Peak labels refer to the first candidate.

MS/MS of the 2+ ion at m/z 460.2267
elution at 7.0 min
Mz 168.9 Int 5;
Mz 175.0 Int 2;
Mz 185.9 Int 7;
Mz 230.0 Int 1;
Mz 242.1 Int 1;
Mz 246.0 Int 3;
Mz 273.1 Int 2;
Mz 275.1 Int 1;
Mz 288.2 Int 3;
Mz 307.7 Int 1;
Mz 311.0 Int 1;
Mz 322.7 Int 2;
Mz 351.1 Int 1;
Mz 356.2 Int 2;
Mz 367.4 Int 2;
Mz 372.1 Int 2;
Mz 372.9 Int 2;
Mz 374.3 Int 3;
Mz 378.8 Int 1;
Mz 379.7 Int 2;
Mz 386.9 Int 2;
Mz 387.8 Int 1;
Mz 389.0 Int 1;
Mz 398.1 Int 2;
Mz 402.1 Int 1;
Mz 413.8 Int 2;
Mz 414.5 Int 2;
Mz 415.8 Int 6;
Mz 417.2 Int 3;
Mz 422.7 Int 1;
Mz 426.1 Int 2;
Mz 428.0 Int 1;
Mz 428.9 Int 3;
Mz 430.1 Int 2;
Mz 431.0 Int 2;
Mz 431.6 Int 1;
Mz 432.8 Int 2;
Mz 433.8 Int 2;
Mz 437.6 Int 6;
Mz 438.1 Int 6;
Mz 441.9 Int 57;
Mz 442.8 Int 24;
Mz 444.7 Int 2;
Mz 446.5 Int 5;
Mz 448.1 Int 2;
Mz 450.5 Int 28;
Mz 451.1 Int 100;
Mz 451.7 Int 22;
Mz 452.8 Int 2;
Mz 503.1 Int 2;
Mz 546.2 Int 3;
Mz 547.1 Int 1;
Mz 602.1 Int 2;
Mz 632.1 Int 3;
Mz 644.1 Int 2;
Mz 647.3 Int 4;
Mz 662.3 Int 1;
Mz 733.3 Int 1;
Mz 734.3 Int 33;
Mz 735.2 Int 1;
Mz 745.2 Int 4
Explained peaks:
288.2: y2
417.2: y3
546.2: y4
647.3: y5
734.3: y6
185.9: b2
503.1: b5
632.1: b6
745.2: b7
451.1: precursor-H2O(2+)
547.1: y4 M+1
735.2: y6 M+1
Match: GQSTEELR
Certainty: 0.99
Mods: none
Calculated mass: 918.4407 Da
Mass error: -2.0 ppm
Share of listed intensity explained: 42%
Bond coverage: 6 of 7
Observed mass: 918.439 Da
Cleavage: one end was not made by the enzyme
Order not shown by the fragments: G1-Q2

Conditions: Sample from Homo sapiens. The digestion used trypsin. Instrument of acquisition: LTQ Orbitrap Velos. Fragment masses are of low resolution, good to about 0.5 m/z.